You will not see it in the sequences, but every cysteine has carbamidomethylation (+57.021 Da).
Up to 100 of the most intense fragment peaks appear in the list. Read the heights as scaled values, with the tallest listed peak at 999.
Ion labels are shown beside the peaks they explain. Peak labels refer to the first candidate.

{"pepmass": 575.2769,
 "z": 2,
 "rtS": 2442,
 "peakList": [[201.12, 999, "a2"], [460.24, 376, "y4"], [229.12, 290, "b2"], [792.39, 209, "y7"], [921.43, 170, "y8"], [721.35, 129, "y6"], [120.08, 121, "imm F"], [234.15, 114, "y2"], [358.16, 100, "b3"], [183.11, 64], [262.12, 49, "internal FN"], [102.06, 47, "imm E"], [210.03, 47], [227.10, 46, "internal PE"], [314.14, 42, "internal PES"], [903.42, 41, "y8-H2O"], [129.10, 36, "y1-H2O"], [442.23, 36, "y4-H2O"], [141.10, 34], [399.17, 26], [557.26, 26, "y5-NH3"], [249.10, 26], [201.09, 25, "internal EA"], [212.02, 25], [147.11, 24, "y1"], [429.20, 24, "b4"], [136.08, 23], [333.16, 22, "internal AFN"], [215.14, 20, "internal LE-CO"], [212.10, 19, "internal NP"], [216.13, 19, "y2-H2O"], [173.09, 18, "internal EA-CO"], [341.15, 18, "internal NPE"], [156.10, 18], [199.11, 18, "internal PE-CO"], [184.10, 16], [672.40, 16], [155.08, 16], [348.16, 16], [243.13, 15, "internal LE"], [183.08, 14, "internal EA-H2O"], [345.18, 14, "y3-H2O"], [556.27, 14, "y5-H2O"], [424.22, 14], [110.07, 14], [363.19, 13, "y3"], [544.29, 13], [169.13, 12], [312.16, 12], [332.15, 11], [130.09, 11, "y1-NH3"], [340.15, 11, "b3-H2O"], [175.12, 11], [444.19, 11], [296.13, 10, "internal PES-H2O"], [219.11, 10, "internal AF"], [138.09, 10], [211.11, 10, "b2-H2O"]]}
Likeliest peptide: DLEAFNPESK [almost certain]
Mods: none; Formula: C50H76N12O19; Theoretical neutral mass: 1148.5350 Da; Precursor error: +3.7 ppm; Source protein: BCL-6 corepressor (BCOR, Q6W2J9); Position in protein: 1712-1721

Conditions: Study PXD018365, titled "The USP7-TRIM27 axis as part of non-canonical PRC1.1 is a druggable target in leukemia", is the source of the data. Sample from Homo sapiens. The study examines how the deubiquitinase USP7 and TRIM27 contribute to the non-canonical PRC1.1 Polycomb complex in leukemia cells. GFP-tagged Polycomb subunits or USP7 were pulled down from K562 nuclear extracts, and interactors were quantified label-free. Pull-downs compared USP7 inhibitor (P22077) treatment with DMSO vehicle. The digestion used trypsin. Spectra from Q Exactive, fragmentation method HCD.